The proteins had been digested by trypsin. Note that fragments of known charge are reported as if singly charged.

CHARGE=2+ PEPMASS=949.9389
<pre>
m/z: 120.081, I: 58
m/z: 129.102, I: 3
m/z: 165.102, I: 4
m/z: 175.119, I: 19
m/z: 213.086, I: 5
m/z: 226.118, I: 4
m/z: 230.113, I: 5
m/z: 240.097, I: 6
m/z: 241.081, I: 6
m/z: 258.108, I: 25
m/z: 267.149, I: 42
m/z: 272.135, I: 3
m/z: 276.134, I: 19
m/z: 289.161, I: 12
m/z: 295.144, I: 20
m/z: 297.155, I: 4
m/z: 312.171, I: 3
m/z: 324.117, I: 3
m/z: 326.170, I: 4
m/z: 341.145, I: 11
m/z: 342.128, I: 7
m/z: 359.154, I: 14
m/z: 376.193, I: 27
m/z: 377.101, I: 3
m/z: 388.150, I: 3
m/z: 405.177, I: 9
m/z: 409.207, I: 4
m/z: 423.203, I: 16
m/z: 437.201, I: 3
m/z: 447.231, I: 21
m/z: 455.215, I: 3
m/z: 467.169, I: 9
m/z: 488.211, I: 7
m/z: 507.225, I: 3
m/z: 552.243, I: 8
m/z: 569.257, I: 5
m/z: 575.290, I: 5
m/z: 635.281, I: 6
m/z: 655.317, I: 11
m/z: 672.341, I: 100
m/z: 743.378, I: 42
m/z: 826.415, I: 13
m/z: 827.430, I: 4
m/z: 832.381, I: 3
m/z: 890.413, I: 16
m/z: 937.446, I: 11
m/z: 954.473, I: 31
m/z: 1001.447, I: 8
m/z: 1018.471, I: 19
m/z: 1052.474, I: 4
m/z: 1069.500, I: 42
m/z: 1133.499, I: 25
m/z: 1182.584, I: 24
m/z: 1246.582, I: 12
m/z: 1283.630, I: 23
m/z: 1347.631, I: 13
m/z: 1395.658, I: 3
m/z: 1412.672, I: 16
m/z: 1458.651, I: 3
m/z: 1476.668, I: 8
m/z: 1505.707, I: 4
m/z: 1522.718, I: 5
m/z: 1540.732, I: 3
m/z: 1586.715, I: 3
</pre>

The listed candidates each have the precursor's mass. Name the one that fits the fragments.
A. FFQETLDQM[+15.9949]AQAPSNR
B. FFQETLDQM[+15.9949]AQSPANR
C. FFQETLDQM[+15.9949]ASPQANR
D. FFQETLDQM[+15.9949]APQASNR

Candidate D.

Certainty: very high
Fragment ions: 175.119 [y1], 289.161 [y2], 376.193 [y3], 447.231 [y4], 575.290 [y5], 672.341 [y6], 743.378 [y7], 890.413 [y8], 1018.471 [y9], 1133.499 [y10], 1246.582 [y11], 1347.631 [y12], 1476.668 [y13], 295.144 [b2], 423.203 [b3], 552.243 [b4], 272.135 [y2-17], 655.317 [y6-17], 826.415 [y8-64], 437.201 [y8-17(2+)], 954.473 [y9-64], 1001.447 [y9-17], 1069.500 [y10-64], 1182.584 [y11-64], 1283.630 [y12-64], 1412.672 [y13-64], 1458.651 [y13-18], 1540.732 [y14-64], 1586.715 [y14-18], 635.281 [b5-18], 267.149 [a2], 226.118 [int PQ], 230.113 [int QE-28], 240.097 [int QE-18], 258.108 [int QE], 276.134 [int FQ], 297.155 [int APQ], 341.145 [int QET-18], 359.154 [int QET], 405.177 [int FQE], 120.081 [immonium F]